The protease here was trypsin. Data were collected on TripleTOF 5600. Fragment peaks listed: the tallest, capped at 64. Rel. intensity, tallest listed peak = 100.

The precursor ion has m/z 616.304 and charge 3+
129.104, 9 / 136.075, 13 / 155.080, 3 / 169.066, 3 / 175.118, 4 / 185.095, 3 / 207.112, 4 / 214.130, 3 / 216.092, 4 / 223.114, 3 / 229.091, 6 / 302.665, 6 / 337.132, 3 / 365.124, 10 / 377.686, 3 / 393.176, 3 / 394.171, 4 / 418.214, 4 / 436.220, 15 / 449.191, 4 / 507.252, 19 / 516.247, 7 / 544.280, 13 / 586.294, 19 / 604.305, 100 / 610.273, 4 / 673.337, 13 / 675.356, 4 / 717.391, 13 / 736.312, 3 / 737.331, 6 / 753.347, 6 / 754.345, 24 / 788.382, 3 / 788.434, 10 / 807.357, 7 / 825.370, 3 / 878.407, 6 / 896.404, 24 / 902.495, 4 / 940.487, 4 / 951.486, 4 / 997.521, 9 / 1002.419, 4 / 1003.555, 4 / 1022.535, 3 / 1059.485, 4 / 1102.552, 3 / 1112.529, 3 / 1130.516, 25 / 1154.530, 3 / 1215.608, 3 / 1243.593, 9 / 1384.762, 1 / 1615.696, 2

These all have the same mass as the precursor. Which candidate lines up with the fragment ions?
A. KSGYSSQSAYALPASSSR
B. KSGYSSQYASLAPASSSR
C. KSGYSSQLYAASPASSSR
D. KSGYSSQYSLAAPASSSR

A (KSGYSSQSAYALPASSSR). Count of matched b and y ions: 14 for A, 8 for B, 6 for C and 6 for D.

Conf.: very strong
Assignments: 175.12 -> y1, 507.25 -> y5, 604.31 -> y6, 717.39 -> y7, 788.43 -> y8, 951.49 -> y9, 1022.54 -> y10, 436.22 -> b4, 610.27 -> b6, 825.37 -> b8, 896.40 -> b9, 1059.49 -> b10, 1130.52 -> b11, 1243.59 -> b12, 586.29 -> y6-H2O, 418.21 -> b4-H2O, 807.36 -> b8-H2O, 878.41 -> b9-H2O, 1215.61 -> a12, 393.18 -> int SAYA, 136.08 -> immonium Y